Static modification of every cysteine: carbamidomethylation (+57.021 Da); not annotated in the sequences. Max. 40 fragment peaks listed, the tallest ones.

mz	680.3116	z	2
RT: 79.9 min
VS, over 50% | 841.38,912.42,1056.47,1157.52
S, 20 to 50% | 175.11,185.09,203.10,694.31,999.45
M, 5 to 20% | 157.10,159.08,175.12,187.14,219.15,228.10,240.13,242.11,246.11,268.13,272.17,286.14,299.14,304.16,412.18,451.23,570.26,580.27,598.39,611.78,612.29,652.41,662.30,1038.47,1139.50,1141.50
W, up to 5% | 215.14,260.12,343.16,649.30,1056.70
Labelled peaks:
y1 +R: 175.12
y2 +E: 304.16
y3 +F: 451.23
y4 +E: 580.27
y5 +N: 694.31
y6 +F: 841.38
y7 +A: 912.42
y8 +S: 999.45
y10 +TG: 1157.52
b2 +TT: 203.10
y10-H2O^2: 570.26
b2-H2O: 185.09
b3-H2O: 286.14
b4-H2O: 343.16
a2: 175.11
int TG: 159.08
int TGS-H2O: 228.10
int TTG-H2O: 242.11
int TGS: 246.11
int TTG: 260.12
Likeliest peptide: TTTGSAFNEFER - 99%
PTMs: none
Formula: C58H86N16O22
Calculated monoisotopic mass: 1358.6103 Da
Precursor error: -1.2 ppm
Cleavages seen: 9 of 11
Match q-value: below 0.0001
Protein match: Ferrochelatase (hemH, O67083)
Position in protein: 125-136
Protein's organism: Aquifex aeolicus

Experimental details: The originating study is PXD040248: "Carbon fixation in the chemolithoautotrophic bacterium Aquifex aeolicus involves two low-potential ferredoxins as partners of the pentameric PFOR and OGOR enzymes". The sample originates from Aquifex aeolicus. The sample: strain: VF5; material: cells; medium: SME mineral medium with thiosulfate under H2/CO2; time: late exponential phase; extract: total protein extract (5% SDS), S-Trap digestion. The sample was digested using trypsin. MS/MS on Q Exactive, fragmentation by HCD.